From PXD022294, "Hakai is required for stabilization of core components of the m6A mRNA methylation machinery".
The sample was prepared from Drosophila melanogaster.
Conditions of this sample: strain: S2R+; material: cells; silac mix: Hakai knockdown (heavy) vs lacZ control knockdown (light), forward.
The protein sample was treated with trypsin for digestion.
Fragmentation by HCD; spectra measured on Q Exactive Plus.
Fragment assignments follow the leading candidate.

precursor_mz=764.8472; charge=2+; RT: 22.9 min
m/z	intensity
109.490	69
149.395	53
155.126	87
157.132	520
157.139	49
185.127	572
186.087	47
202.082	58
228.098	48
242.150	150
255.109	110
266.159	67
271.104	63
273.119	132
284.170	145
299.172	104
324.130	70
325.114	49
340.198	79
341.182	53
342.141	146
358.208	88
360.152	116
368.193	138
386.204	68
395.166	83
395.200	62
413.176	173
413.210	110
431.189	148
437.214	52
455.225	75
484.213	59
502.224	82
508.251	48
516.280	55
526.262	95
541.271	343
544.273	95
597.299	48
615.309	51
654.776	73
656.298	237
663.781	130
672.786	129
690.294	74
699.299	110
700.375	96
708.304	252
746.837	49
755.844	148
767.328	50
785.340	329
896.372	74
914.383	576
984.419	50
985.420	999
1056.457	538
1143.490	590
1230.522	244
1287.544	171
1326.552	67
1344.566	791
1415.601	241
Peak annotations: 155.126 y1; 284.170 y2; 413.210 y3; 541.271 y5; 656.298 y6; 785.340 y7; 914.383 y8; 985.420 y9; 1056.457 y10; 1143.490 y11; 1230.522 y12; 1287.544 y13; 1344.566 y14; 672.786 y14^2+; 1415.601 y15; 708.304 y15^2+; 185.127 b2; 242.150 b3; 299.172 b4; 386.204 b5; 544.273 b7; 615.309 b8; 266.159 y2-H2O; 395.200 y3-H2O; 767.328 y7-H2O; 896.372 y8-H2O; 484.213 y9-H2O^2+; 1326.552 y14-H2O; 663.781 y14-H2O^2+; 699.299 y15-H2O^2+; 368.193 b5-H2O; 455.225 b6-H2O; 526.262 b7-H2O; 597.299 b8-H2O; 157.132 a2; 358.208 a5; 516.280 a7; 755.844 prec-H2O^2+; 186.087 int AGG; 202.082 int GGS; 273.119 int AGGS
Candidate: IAGGSSAAEEDGAEEK[Label:13C(6)15N(2)]
Assignment confidence: 0.99
Elemental formula: C54[13C]6H97N15[15N]2O29
Calculated monoisotopic mass: 1527.6780 Da
Error: +1.2 ppm
Bonds covered: 14 of 15
Protein match: Nuclear pore complex protein Nup50 (Nup50, Q7K0D8)
Protein positions: 48-63
Taxon: Drosophila melanogaster